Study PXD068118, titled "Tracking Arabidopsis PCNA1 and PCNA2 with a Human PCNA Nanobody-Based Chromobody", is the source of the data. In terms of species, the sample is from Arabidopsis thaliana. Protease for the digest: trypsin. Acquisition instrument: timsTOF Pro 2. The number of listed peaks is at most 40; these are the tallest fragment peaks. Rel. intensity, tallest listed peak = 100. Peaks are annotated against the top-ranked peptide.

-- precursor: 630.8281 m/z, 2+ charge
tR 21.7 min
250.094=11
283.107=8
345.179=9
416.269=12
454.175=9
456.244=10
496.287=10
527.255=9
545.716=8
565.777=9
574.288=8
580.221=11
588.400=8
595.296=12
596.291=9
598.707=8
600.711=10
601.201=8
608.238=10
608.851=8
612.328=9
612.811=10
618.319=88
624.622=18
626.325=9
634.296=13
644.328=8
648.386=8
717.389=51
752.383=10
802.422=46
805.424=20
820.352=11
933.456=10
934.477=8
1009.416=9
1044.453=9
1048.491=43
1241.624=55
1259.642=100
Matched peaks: y5 618.32, y6 717.39, y9 1048.49, y3 416.27, y8 933.46, y10-NH3(2+) 565.78, y10(2+) 574.29
ID: LVDESVN[+0.9840]SQLR (fair); alternatively LVDESVNSQ[+0.9840]LR (speculative)
Measured neutral mass: 1259.642 Da